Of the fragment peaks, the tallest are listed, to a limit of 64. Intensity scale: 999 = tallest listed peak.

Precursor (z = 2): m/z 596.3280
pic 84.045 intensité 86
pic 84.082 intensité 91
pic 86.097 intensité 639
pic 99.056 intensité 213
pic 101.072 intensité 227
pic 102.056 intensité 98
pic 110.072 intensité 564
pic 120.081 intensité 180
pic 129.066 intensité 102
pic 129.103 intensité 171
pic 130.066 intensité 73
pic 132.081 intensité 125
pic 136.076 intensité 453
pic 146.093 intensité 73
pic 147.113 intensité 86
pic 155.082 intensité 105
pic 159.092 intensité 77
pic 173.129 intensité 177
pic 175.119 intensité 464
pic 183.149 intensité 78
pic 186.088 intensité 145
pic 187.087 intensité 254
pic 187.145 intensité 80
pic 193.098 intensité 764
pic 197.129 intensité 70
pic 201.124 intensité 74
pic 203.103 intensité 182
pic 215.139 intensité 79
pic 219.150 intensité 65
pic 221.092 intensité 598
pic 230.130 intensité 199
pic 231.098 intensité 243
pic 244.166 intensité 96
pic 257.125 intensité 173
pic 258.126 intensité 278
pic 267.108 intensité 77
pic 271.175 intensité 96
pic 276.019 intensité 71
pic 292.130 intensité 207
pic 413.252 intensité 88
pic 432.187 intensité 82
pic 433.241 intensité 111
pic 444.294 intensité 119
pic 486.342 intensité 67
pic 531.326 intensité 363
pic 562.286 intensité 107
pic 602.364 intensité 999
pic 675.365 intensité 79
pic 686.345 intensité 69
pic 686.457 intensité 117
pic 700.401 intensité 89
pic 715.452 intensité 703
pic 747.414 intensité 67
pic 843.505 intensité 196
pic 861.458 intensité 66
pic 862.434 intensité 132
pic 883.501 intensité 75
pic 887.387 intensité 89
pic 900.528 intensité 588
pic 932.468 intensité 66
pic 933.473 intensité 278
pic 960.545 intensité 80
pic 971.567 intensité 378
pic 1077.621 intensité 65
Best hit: GYAGQIASGVLR
Chance of being right: 0.99
Calculated mass: 1190.6408 Da; Error: +0.6 ppm; Share of listed intensity explained: 58%; Bond coverage: 8 of 11; Protein: sulfate adenylyltransferase (cysNC, A0ABY3YWD7); Protein positions: 253-264; Order not fixed by the main ion series: G1-Y2, G9-L11
Fragment annotation: 175.119 -> y1 | 444.294 -> y4 | 531.326 -> y5 | 602.364 -> y6 | 715.452 -> y7 | 843.505 -> y8 | 900.528 -> y9 | 971.567 -> y10 | 221.092 -> b2 | 292.130 -> b3 | 271.175 -> y2-NH3 | 413.252 -> y8-H2O 2+ | 883.501 -> y9-NH3 | 193.098 -> a2 | 129.066 -> AG internal | 186.088 -> GQ internal | 257.125 -> AGQ internal | 84.045 -> Imm-Q-NH3 | 86.097 -> Imm-L/I | 101.072 -> Imm-Q | 136.076 -> Imm-Y

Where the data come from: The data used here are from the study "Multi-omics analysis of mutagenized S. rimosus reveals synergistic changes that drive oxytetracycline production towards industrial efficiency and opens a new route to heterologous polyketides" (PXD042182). Biological source: Streptomyces rimosus subsp. rimosus. Conditions of this sample: material: cells. Enzymatic digestion was performed using trypsin. Instrument: Q Exactive HF. Charge deconvolution was applied to those fragments whose charge was readable.